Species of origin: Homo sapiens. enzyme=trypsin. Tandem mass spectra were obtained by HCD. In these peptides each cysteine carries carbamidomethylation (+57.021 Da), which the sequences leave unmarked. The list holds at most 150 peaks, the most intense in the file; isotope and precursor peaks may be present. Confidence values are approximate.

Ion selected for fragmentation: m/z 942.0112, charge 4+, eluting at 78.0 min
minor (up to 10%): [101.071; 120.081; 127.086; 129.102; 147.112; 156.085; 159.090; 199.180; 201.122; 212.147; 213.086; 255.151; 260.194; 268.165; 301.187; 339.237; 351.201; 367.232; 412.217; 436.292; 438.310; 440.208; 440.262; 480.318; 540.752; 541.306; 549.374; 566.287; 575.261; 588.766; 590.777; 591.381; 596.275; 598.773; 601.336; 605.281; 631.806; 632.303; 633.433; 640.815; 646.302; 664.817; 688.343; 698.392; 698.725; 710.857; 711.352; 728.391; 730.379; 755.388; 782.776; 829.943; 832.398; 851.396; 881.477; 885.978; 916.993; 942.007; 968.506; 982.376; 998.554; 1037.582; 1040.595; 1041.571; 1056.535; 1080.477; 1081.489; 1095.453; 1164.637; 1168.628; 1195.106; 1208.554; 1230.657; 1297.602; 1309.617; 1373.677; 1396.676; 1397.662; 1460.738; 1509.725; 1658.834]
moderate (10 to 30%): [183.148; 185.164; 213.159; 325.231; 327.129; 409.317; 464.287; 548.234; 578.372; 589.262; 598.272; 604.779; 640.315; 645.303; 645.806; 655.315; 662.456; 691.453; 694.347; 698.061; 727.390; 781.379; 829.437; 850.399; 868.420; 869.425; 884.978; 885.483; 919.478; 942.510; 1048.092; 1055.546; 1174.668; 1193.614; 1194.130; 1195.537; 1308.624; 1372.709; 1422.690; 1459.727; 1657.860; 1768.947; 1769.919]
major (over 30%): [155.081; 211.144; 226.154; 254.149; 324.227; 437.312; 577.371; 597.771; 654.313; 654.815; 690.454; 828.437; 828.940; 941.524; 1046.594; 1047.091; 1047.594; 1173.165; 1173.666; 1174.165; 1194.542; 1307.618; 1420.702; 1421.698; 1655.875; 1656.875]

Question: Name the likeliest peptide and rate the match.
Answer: VLTDHQSSPDNLLPGVPLILPVSGFISSHQEQVLK (99%)

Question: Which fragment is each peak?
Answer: 147.112 y1, 260.194 y2, 881.477 y7, 968.506 y8, 1055.546 y9, 1168.628 y10, 1372.709 y12, 1459.727 y13, 730.379 y13^2+, 1655.875 y15, 828.437 y15^2+, 1768.947 y16, 884.978 y16^2+, 1046.594 y19^2+, 698.061 y19^3+, 1173.165 y22^2+, 213.159 b2, 566.287 b5, 694.347 b6, 781.379 b7, 868.420 b8, 1080.477 b10, 540.752 b10^2+, 1194.542 b11, 597.771 b11^2+, 1307.618 b12, 654.313 b12^2+, 1420.702 b13, 710.857 b13^2+, 129.102 y1-H2O, 727.390 y6-NH3, 1037.582 y19-H2O^2+, 1164.637 y22-NH3^2+, 850.399 b8-H2O, 588.766 b11-H2O^2+, 589.262 b11-NH3^2+, 645.303 b12-H2O^2+, 645.806 b12-NH3^2+, 185.164 a2, 942.007 parent^4+, 127.086 internal PG-CO, 155.081 internal PG, 183.148 internal LP-CO, 201.122 internal IS, 211.144 internal LP, 213.086 internal PD, 254.149 internal PGV, 268.165 internal LPG, 324.227 internal LLP, 327.129 internal PDN, 351.201 internal PGVP, 367.232 internal LPGV, 437.312 internal PLIL, 464.287 internal PGVPL, 577.371 internal PGVPLI, 601.336 internal PVSGFI, 633.433 internal PLILPV, 101.071 immonium Q, 120.081 immonium F, 156.085 internal PG M+1, 212.147 internal LP M+1, 255.151 internal PGV M+1, 325.231 internal LLP M+1, 578.372 internal PGVPLI M+1, 598.272 b11^2+ M+1, 598.773 b11^2+ M+2, 646.302 b12-NH3^2+ M+1, 654.815 b12^2+ M+1, 655.315 b12^2+ M+2, 698.392 y19^3+ M+1, 698.725 y19^3+ M+2, 728.391 y6-NH3 M+1, 828.940 y15^2+ M+1, 829.437 y15^2+ M+2, 829.943 y15^2+ M+3, 851.396 b8-H2O M+1, 869.425 b8 M+1, 885.483 y16^2+ M+1, 885.978 y16^2+ M+2, 1047.091 y19^2+ M+1, 1047.594 y19^2+ M+2, 1048.092 y19^2+ M+3, 1081.489 b10 M+1, 1173.666 y22^2+ M+1, 1174.165 y22^2+ M+2, 1174.668 y22^2+ M+3, 1195.537 b11 M+1, 1308.624 b12 M+1, 1309.617 b12 M+2, 1421.698 b13 M+1, 1422.690 b13 M+2, 1460.738 y13 M+1, 1656.875 y15 M+1

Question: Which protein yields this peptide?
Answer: Hydrocephalus-inducing protein homolog (HYDIN, Q4G0P3), residues 1422 to 1456.

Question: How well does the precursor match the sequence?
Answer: Error +0.2 ppm vs. calculated m/z 942.0110.